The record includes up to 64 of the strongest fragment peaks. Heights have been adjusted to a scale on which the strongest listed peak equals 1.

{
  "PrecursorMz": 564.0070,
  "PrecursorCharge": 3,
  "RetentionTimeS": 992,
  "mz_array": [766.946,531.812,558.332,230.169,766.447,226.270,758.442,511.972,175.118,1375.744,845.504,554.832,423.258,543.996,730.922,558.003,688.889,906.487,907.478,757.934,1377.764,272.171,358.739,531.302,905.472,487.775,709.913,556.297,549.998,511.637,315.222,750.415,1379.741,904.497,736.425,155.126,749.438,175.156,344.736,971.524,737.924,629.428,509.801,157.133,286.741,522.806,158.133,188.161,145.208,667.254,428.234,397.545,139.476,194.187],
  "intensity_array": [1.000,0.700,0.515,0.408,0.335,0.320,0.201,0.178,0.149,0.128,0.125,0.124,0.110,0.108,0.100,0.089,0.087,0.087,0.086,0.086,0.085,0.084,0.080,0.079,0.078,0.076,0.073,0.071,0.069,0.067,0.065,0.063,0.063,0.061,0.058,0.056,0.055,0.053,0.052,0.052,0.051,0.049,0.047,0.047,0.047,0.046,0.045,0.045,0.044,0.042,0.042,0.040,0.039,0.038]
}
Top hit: [+229.1629]-K[+229.1629]EESEK[+229.1629]PR [99%]
Molecular formula: C65[13C]12H131N16[15N]3O22; Monoisotopic mass: 1689.0030 Da; Mass error: -2.2 ppm; Explained intensity: 31%; Cleavages seen: 5 of 7; Protein's organism: Homo sapiens; Measured neutral mass: 1688.999 Da; Residues the ladder does not order: K1-E2, S4-E5
Peaks accounted for:
mz,ion
175.12,y1
272.17,y2
629.43,y3
315.22,y3^2
487.78,y6^2
358.74,b2^2
845.50,b3
423.26,b3^2
531.30,b5^2
709.91,b6^2
758.44,b7^2
749.44,b7-H2O^2
558.00,p-H2O^3
558.33,p-NH3^3
230.17,cleaved tag

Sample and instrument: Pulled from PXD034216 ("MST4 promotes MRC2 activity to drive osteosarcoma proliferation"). The sample derives from Homo sapiens. Sample details: strain: SaOS-2; material: osteosarcoma cells; tmt mix: MST4 overexpression and empty vector control, three replicates each. Proteolysis: trypsin. MS instrument: Orbitrap Fusion | fragmentation: HCD.